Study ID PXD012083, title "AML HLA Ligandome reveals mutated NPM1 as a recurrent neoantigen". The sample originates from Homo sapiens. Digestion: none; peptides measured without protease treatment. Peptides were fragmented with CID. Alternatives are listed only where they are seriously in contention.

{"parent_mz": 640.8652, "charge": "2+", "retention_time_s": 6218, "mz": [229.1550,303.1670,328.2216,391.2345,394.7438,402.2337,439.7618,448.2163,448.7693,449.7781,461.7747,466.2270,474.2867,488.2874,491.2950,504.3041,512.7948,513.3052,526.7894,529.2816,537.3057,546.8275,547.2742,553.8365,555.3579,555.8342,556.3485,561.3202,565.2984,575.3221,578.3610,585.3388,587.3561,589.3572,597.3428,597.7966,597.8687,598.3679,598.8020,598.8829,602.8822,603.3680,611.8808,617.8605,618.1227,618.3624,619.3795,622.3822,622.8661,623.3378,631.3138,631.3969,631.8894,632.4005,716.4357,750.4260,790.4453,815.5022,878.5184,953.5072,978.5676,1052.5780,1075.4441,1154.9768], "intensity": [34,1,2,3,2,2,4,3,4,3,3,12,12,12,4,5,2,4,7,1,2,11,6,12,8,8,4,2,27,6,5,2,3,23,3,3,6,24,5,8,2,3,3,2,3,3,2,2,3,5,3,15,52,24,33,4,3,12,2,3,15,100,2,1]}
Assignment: SSKYVPKYVPL
Reliability: 0.99
PTMs: none
Chemical formula: C62H97N13O16
Precursor mass error: -1.4 ppm
Source protein: Lamina-associated polypeptide 2, isoforms beta/gamma (TMPO, P42167)
Position in protein: 387-397
Neutral mass: 1279.716 Da
Residues the ladder does not order: none
Fragment ions:
y2	229.16
b3	303.17
y3	328.22
internal KYV	391.23
b4-H2O	448.22
b4	466.23
internal KYVP	488.29
y4	491.30
b9 2+	526.79
a5	537.31
y9 2+	553.84
b5	565.30
b10 2+	575.32
internal PKYVP	585.34
y10 2+	597.34
y5	619.38
y6	716.44
b7	790.45
y7	815.50
b8	953.51
y8	978.57
b9	1052.58